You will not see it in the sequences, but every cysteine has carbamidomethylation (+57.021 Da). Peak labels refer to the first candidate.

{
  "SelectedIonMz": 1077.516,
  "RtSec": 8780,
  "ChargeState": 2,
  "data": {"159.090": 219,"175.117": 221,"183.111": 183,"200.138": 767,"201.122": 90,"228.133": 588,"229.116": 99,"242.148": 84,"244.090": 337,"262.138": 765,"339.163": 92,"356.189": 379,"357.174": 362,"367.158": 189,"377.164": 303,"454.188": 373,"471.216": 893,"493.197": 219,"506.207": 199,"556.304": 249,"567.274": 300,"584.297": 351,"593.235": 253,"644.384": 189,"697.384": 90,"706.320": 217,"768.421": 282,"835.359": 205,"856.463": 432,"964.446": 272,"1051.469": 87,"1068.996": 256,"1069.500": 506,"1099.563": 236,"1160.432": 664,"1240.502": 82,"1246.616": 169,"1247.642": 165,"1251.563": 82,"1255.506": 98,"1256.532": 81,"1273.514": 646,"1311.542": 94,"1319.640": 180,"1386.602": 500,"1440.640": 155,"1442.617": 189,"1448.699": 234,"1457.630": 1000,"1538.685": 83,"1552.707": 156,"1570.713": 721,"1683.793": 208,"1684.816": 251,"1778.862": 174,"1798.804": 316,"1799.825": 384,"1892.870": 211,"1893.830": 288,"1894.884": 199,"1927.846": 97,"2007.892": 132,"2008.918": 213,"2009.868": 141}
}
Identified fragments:
ion	m/z
y2	262.138
y3	377.164
y4	506.207
y5	593.235
y6	706.320
y7	835.359
y10	1160.432
y11	1273.514
y12	1386.602
y13	1457.630
y14	1570.713
y15	1683.793
y16	1798.804
b2	228.133
b3	356.189
b4	471.216
b5	584.297
b6	697.384
b7	768.421
b12	1319.640
b13	1448.699
b17	1892.870
b18	2007.892
y11-H2O	1255.506
y14-H2O	1552.707
b3-NH3	339.163
b4-NH3	454.188
b5-NH3	567.274
a2	200.138
a5	556.304
precursor-NH3 2+	1068.996
internal LS-H2O	183.111
internal LS	201.122
internal DI	229.116
internal LQ	242.148
internal QD	244.090
internal LQD	357.174
precursor-NH3 2+ M+1	1069.500
Putative IDs:
#1 NLQDIIAILGMDELSEDDK and a sodium ion in place of a proton (+21.982 Da), position not fixed by the fragments, 90%
Observed mass: 2153.017 Da

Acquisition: Digest: trypsin. Acquisition: HCD on Q Exactive.